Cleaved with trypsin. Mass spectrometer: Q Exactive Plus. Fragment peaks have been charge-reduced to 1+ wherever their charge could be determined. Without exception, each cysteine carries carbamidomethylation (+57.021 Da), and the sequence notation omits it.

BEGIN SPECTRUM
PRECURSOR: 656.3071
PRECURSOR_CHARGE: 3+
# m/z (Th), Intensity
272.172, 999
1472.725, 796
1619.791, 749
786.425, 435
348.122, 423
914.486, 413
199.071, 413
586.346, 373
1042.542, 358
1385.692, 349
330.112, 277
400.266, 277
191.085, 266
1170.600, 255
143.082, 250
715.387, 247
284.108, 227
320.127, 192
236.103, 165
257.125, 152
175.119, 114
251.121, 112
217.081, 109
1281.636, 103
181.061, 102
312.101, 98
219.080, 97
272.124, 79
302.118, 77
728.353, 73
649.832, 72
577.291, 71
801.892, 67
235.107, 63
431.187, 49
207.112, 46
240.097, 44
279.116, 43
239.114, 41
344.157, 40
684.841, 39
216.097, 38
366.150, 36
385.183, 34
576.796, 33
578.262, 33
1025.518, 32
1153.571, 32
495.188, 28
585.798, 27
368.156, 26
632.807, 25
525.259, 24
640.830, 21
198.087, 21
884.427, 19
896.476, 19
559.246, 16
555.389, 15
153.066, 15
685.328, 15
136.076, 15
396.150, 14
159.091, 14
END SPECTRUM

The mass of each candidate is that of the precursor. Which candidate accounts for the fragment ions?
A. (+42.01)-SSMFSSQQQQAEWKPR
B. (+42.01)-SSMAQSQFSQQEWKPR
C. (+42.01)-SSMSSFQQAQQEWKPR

It is A, (+42.01)-SSMFSSQQQQAEWKPR.

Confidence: 99%
Fragment matches: 159.09 -> W immonium | 175.12 -> y1 | 191.09 -> internal SM-CO | 198.09 -> internal SQ-H2O | 199.07 -> b2-H2O | 207.11 -> internal FS-CO | 216.10 -> internal SQ | 217.08 -> b2 | 219.08 -> internal SM | 235.11 -> internal FS | 251.12 -> internal MF-CO | 257.13 -> internal QQ | 272.17 -> y2 | 279.12 -> internal MF | 320.13 -> a3 | 330.11 -> b3-H2O | 344.16 -> internal SQQ | 348.12 -> b3 | 366.15 -> internal SMF | 385.18 -> internal QQQ | 400.27 -> y3 | 431.19 -> internal SSQQ | 495.19 -> b4 | 576.80 -> y9-H2O++ | 577.29 -> y9-NH3++ | 585.80 -> y9++ | 586.35 -> y4 | 640.83 -> y10-H2O++ | 649.83 -> y10++ | 684.84 -> y11-NH3++ | 715.39 -> y5 | 728.35 -> y12-NH3++ | 786.43 -> y6 | 801.89 -> y13-NH3++ | 896.48 -> y7-H2O | 914.49 -> y7 | 1025.52 -> y8-NH3 | 1042.54 -> y8 | 1153.57 -> y9-NH3 | 1170.60 -> y9 | 1281.64 -> y10-NH3 | 1385.69 -> y11 | 1472.73 -> y12 | 1619.79 -> y13